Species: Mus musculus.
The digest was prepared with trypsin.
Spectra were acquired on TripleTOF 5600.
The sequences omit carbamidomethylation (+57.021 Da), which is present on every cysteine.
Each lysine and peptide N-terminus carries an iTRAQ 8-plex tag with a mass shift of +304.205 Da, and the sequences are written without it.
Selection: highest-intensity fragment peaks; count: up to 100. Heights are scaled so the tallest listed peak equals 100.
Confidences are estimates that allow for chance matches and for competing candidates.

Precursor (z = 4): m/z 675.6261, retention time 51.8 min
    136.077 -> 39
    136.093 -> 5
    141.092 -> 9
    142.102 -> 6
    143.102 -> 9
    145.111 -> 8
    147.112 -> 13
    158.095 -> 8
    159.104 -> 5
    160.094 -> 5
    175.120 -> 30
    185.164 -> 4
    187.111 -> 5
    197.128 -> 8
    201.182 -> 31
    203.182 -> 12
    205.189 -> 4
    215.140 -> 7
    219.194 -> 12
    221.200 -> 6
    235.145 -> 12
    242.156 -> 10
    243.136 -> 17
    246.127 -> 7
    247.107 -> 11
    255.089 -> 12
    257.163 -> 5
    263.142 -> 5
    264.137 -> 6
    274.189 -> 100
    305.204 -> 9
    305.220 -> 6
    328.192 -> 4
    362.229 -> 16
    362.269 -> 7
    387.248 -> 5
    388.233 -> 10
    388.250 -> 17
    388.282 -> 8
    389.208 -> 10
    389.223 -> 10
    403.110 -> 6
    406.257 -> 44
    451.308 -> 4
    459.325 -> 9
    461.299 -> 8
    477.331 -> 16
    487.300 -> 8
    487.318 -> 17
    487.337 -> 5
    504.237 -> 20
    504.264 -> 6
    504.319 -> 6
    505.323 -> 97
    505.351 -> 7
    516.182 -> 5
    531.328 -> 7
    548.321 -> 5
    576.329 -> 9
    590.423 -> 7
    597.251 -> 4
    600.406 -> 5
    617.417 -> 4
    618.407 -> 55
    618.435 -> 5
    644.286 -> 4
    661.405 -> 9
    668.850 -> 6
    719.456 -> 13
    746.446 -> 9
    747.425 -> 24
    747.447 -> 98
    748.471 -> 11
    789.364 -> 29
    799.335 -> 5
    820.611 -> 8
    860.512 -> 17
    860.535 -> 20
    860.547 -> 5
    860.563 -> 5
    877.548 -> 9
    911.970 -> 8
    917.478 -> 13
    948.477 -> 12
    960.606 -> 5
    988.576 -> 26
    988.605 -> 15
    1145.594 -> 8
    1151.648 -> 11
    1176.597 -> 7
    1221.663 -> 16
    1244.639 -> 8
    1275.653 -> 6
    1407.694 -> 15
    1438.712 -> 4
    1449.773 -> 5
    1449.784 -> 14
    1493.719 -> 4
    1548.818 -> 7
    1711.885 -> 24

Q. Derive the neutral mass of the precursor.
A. It comes to 2698.475 Da, via (m/z − 1.00728) × 4.

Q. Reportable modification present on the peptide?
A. No modification to report.

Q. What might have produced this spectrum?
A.
- TVLELQYVLDKLGDDDVR, probability 99%

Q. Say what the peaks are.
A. {"y1": 175.120, "y2": 274.189, "y3": 389.208, "y4": 504.237, "y7": 789.364, "y8": 1221.663, "y9^2+": 668.850, "y10": 1449.784, "y11": 1548.818, "y12": 1711.885, "b1": 406.257, "b2": 505.323, "b3": 618.407, "b4": 747.447, "b5": 860.535, "b6": 988.605, "b7": 1151.648, "y1-NH3": 158.095, "y2-NH3": 257.163, "y13-NH3^2+": 911.970, "b2-H2O": 487.318, "b3-H2O": 600.406, "a2": 477.331, "a3": 590.423, "a4": 719.456, "Y immonium": 136.077}